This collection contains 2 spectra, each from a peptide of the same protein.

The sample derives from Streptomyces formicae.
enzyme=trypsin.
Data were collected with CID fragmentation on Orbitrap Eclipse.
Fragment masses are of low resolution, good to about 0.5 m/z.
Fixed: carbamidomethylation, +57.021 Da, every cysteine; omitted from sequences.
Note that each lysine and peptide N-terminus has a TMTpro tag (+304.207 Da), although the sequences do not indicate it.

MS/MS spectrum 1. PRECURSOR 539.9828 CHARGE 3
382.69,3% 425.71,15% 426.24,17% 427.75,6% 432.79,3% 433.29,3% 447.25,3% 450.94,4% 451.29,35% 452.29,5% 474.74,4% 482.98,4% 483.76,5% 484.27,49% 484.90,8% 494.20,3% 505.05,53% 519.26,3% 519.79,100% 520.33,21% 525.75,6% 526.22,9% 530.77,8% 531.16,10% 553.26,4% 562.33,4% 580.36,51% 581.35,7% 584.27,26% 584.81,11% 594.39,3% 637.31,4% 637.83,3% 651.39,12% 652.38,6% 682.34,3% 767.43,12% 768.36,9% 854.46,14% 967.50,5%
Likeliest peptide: YTGVELAEK
Assignment confidence: 99%
Matched peaks:
382.69,3%(y4++) 425.71,15%(?) 426.24,17%(?) 427.75,6%(b5++) 432.79,3%(?) 433.29,3%(y1-H2O) 447.25,3%(y5++) 450.94,4%(?) 451.29,35%(y1) 452.29,5%(y1 isotope) 474.74,4%(?) 482.98,4%(?) 483.76,5%(?) 484.27,49%(b6++) 484.90,8%(?) 494.20,3%(?) 505.05,53%(?) 519.26,3%(?) 519.79,100%(b7++) 520.33,21%(?) 525.75,6%(?) 526.22,9%(?) 530.77,8%(?) 531.16,10%(?) 553.26,4%(?) 562.33,4%(y2-H2O) 580.36,51%(y2) 581.35,7%(y2 isotope) 584.27,26%(b8++) 584.81,11%(?) 594.39,3%(?) 637.31,4%(?) 637.83,3%(?) 651.39,12%(y3) 652.38,6%(y3 isotope) 682.34,3%(?) 767.43,12%(?) 768.36,9%(?) 854.46,14%(b5) 967.50,5%(b6)

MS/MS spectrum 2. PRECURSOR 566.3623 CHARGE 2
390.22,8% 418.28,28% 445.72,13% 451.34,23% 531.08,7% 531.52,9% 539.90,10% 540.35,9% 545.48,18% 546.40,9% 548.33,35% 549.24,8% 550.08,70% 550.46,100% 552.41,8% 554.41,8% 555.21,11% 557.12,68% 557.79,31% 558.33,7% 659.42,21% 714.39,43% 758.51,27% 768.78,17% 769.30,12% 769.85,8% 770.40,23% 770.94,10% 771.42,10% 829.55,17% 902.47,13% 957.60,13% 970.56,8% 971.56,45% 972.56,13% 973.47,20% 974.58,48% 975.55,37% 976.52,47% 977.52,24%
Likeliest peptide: IGALVAQR
Assignment confidence: 99%
Matched peaks:
390.22,8%(a1) 418.28,28%(b1) 445.72,13%(?) 451.34,23%(?) 531.08,7%(?) 531.52,9%(?) 539.90,10%(?) 540.35,9%(?) 545.48,18%(?) 546.40,9%(?) 548.33,35%(?) 549.24,8%(?) 550.08,70%(?) 550.46,100%(?) 552.41,8%(?) 554.41,8%(?) 555.21,11%(?) 557.12,68%(precursor-H2O++) 557.79,31%(?) 558.33,7%(?) 659.42,21%(b4) 714.39,43%(y7) 758.51,27%(b5) 768.78,17%(?) 769.30,12%(?) 769.85,8%(?) 770.40,23%(?) 770.94,10%(?) 771.42,10%(?) 829.55,17%(b6) 902.47,13%(?) 957.60,13%(b7) 970.56,8%(?) 971.56,45%(?) 972.56,13%(?) 973.47,20%(?) 974.58,48%(?) 975.55,37%(?) 976.52,47%(?) 977.52,24%(?)

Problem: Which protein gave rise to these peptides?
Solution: D-3-phosphoglycerate dehydrogenase (KY5_5674, A0A291QGG2).

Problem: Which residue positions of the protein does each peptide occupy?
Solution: YTGVELAEK (139-147), IGALVAQR (157-164).

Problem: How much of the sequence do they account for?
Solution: 3% of the sequence (17 out of 534 residues).